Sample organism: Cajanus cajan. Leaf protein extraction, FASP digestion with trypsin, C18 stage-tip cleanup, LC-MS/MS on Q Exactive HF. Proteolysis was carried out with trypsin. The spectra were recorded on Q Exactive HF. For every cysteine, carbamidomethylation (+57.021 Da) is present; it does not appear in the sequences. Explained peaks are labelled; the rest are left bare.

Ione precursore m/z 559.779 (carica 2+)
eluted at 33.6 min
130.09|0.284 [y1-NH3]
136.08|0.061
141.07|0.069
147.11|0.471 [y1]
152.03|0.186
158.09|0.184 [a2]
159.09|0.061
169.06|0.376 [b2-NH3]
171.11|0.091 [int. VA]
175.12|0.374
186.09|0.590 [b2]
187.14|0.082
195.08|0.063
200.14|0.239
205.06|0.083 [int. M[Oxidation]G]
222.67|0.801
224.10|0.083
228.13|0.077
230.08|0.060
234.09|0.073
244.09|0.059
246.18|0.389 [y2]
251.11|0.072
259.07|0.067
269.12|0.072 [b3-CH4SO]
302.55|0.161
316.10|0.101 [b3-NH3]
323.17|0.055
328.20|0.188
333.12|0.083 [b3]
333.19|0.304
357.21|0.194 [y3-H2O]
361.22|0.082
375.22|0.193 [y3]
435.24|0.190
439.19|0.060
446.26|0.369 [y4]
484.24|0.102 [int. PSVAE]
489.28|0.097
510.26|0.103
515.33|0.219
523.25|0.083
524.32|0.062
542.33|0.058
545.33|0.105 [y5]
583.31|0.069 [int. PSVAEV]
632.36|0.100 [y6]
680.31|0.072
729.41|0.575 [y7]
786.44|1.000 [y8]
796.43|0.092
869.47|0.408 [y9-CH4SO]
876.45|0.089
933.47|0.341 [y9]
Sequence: GQM[Oxidation]GPSVAEVK
Probability correct: 99%
Mods: oxidation on M3; Molecular formula: C46H79N13O17S; Theoretical neutral mass: 1117.5438 Da; Intensity explained: 59%; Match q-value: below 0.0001; Species: Cajanus cajan; Precursor neutral mass: 1117.543 Da; Order not shown by the fragments: G1-Q2